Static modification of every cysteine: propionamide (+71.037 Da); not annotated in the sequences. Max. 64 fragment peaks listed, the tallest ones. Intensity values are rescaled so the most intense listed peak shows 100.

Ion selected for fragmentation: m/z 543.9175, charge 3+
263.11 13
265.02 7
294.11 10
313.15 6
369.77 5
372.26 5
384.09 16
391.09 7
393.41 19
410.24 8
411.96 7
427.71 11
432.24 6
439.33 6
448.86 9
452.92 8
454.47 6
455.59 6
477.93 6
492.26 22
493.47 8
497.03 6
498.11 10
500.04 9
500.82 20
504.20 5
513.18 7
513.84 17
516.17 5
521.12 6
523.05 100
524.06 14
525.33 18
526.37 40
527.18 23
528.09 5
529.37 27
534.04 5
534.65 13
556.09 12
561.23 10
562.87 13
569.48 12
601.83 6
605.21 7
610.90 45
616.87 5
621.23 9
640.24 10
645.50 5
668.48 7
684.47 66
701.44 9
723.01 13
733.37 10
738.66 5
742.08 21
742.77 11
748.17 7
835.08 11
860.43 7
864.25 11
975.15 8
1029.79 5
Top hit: M[+15.9949]DFYGHEELVFAR (prob. 99%)
Precursor error: +0.8 ppm | Cleavages seen: 10 of 12 | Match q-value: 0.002 | Protein: Glu/Leu/Phe/Val dehydrogenase (CPZ25_019405, A0A4P9CF56) | Protein positions: 7-19 | Protein's organism: Eubacterium maltosivorans | Precursor neutral mass: 1628.731 Da
Fragment annotation:
263.11 13 b2
265.02 7 n/a
294.11 10 n/a
313.15 6 n/a
369.77 5 n/a
372.26 5 n/a
384.09 16 b6(2+)
391.09 7 n/a
393.41 19 y3
410.24 8 b3
411.96 7 n/a
427.71 11 n/a
432.24 6 y7(2+)
439.33 6 n/a
448.86 9 b7(2+)
452.92 8 n/a
454.47 6 n/a
455.59 6 n/a
477.93 6 n/a
492.26 22 y4
493.47 8 n/a
497.03 6 n/a
498.11 10 n/a
500.04 9 n/a
500.82 20 y8(2+)
504.20 5 n/a
513.18 7 b8(2+)
513.84 17 n/a
516.17 5 n/a
521.12 6 n/a
523.05 100 n/a
524.06 14 n/a
525.33 18 n/a
526.37 40 n/a
527.18 23 n/a
528.09 5 n/a
529.37 27 y9(2+)
534.04 5 n/a
534.65 13 n/a
556.09 12 n/a
561.23 10 n/a
562.87 13 n/a
569.48 12 n/a
601.83 6 n/a
605.21 7 n/a
610.90 45 y10(2+)
616.87 5 n/a
621.23 9 n/a
640.24 10 n/a
645.50 5 n/a
668.48 7 n/a
684.47 66 y11(2+)
701.44 9 n/a
723.01 13 n/a
733.37 10 n/a
738.66 5 n/a
742.08 21 y12(2+)
742.77 11 n/a
748.17 7 n/a
835.08 11 n/a
860.43 7 n/a
864.25 11 n/a
975.15 8 n/a
1029.79 5 n/a

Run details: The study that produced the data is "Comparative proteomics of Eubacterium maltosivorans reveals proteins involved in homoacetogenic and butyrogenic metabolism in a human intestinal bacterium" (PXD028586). The sample derives from Eubacterium maltosivorans. Sample details: material: cells; time: late exponential phase. The protease here was trypsin. Instrument: LTQ Orbitrap, CID. Fragment m/z values are accurate only to about 0.5.